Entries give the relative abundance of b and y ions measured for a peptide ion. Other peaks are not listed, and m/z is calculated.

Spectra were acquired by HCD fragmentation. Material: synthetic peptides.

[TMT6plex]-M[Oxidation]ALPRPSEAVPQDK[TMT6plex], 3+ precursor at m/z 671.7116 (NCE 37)
[358.711:30] <y4^2>, [376.276:63] <y1>, [377.206:5] <b1>, [407.744:6] <b5^2>, [408.245:3] <y5^2>, [448.243:4] <b2>, [491.303:18] <y2>, [561.327:13] <b3>, [564.308:7] <b8^2>, [599.826:6] <b9^2>,
[600.327:4] <y9^2>, [619.361:12] <y3>, [649.360:10] <b10^2>, [716.414:100] <y4>, [726.904:14] <y11^2>, [783.446:12] <y12^2>, [815.482:7] <y5>, [818.965:42] <y13^2>, [886.520:9] <y6>, [1015.562:3] <y7>,
[1102.594:1] <y8>, [1198.645:4] <b9>, [1199.647:13] <y9>, [1297.714:7] <b10>

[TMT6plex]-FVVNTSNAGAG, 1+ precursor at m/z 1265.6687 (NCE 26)
[377.239:20] <b1>, [476.307:45] <b2>, [575.375:63] <b3>, [577.258:1] <y7>, [689.418:49] <b4>, [691.301:3] <y8>, [790.466:50] <b5>, [877.498:39] <b6>, [889.437:3] <y10>, [991.541:62] <b7>,
[1062.578:100] <b8>, [1119.600:44] <b9>, [1190.637:71] <b10>

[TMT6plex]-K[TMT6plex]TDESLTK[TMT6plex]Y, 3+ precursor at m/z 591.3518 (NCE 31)
[182.081:2] <y1>, [294.218:6] <b1^2>, [344.742:5] <b2^2>, [402.255:100] <b3^2>, [466.776:27] <b4^2>, [510.292:22] <b5^2>, [539.339:14] <y2>, [566.834:22] <b6^2>, [587.428:3] <b1>, [617.358:13] <b7^2>,
[640.387:29] <y3>, [753.471:10] <y4>, [803.503:5] <b3>, [840.503:22] <y5>, [932.545:3] <b4>, [969.545:41] <y6>, [1019.577:3] <b5>, [1084.572:5] <y7>, [1132.661:5] <b6>, [1185.620:6] <y8>,
[1233.709:3] <b7>

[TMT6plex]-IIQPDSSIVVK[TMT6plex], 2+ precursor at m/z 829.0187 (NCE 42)
[343.254:100] <b1>, [376.276:46] <y1>, [456.338:45] <b2>, [475.344:26] <y2>, [574.413:16] <y3>, [584.397:25] <b3>, [687.497:3] <y4>, [774.529:2] <y5>, [796.477:5] <b5>, [861.561:5] <y6>,
[883.509:2] <b6>, [970.541:5] <b7>, [976.588:1] <y7>, [1073.640:6] <y8>, [1083.625:2] <b8>, [1182.693:1] <b9>

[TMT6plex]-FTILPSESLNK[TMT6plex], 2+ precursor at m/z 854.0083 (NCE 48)
[376.276:19] <y1>, [377.239:73] <b1>, [478.286:100] <b2>, [490.319:15] <y2>, [591.370:29] <b3>, [603.403:5] <y3>, [690.435:6] <y4>, [704.454:10] <b4>, [819.477:2] <y5>, [906.509:2] <y6>,
[1003.562:5] <y7>

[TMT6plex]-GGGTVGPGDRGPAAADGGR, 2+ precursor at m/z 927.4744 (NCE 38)
[175.119:23] <y1>, [232.140:2] <y2>, [287.192:7] <b1>, [289.162:100] <y3>, [344.213:4] <b2>, [401.235:8] <b3>, [404.189:5] <y4>, [464.240:6] <y10^2>, [475.226:3] <y5>, [502.282:32] <b4>,
[542.291:4] <b10^2>, [546.263:3] <y6>, [570.802:1] <b11^2>, [598.792:2] <y13^2>, [601.351:25] <b5>, [617.300:1] <y7>, [627.303:3] <y14^2>, [654.847:2] <b13^2>, [658.372:21] <b6>, [690.365:3] <b14^2>,
[714.353:7] <y8>, [725.884:2] <b15^2>, [755.871:1] <y17^2>, [771.374:25] <y9>, [783.397:19] <b16^2>, [812.446:4] <b8>, [840.419:5] <b18^2>, [927.473:72] <y10>, [1083.574:5] <b10>, [1140.596:1] <b11>,
[1196.577:1] <y13>, [1565.787:15] <b16>, [1679.830:4] <b18>

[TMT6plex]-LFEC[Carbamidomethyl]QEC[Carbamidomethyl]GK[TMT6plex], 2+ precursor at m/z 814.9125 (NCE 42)
[343.254:100] <b1>, [376.276:65] <y1>, [433.297:33] <y2>, [490.323:40] <b2>, [593.328:50] <y3>, [619.365:36] <b3>, [722.370:25] <y4>, [779.396:15] <b4>, [850.429:7] <y5>, [907.455:15] <b5>,
[1010.460:11] <y6>, [1036.497:11] <b6>, [1139.502:7] <y7>

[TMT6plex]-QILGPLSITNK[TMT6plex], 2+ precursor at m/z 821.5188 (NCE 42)
[358.229:100] <b1>, [376.276:18] <y1>, [471.313:49] <b2>, [490.319:14] <y2>, [584.397:23] <b3>, [591.366:21] <y3>, [641.418:18] <b4>, [704.450:7] <y4>, [738.471:2] <b5>, [791.482:10] <y5>,
[851.555:4] <b6>, [904.567:2] <y6>, [938.587:5] <b7>, [1001.619:8] <y7>, [1058.641:9] <y8>, [1171.725:4] <y9>, [1284.809:2] <y10>

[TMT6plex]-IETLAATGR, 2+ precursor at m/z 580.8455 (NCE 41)
[175.119:100] <y1>, [232.140:7] <y2>, [333.188:3] <y3>, [343.254:23] <b1>, [345.201:8] <y7^2>, [404.225:6] <y4>, [472.297:19] <b2>, [475.262:10] <y5>, [573.345:23] <b3>, [588.346:10] <y6>,
[686.429:31] <b4>, [689.394:25] <y7>, [757.466:37] <b5>, [818.437:34] <y8>, [828.503:16] <b6>, [929.551:7] <b7>

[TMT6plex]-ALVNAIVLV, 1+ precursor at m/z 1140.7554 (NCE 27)
[301.207:5] <b1>, [414.291:11] <b2>, [513.360:25] <b3>, [627.403:17] <b4>, [698.440:48] <b5>, [811.524:92] <b6>, [910.592:100] <b7>, [1023.676:64] <b8>

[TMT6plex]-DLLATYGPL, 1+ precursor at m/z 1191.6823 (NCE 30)
[229.155:7] <y2>, [286.176:6] <y3>, [345.197:16] <b1>, [449.239:3] <y4>, [458.281:31] <b2>, [550.287:2] <y5>, [571.365:72] <b3>, [621.324:2] <y6>, [642.402:94] <b4>, [734.408:1] <y7>,
[743.450:100] <b5>, [847.492:2] <y8>, [906.513:72] <b6>, [963.535:95] <b7>, [1060.588:4] <b8>

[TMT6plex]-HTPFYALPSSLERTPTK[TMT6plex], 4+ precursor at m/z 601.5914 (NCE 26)
[356.703:6] <b4^2>, [367.229:1] <b1>, [376.276:3] <y1>, [438.234:21] <b5^2>, [448.928:19] <y10^3>, [468.277:3] <b2>, [473.753:41] <b6^2>, [486.622:2] <y11^3>, [530.295:4] <b7^2>, [537.329:2] <y7^2>,
[580.845:4] <y8^2>, [624.361:7] <y9^2>, [672.888:100] <y10^2>, [712.398:4] <b4>, [729.430:7] <y11^2>, [764.948:7] <y12^2>, [846.480:4] <y13^2>, [875.461:2] <b5>, [946.498:7] <b6>, [1059.583:5] <b7>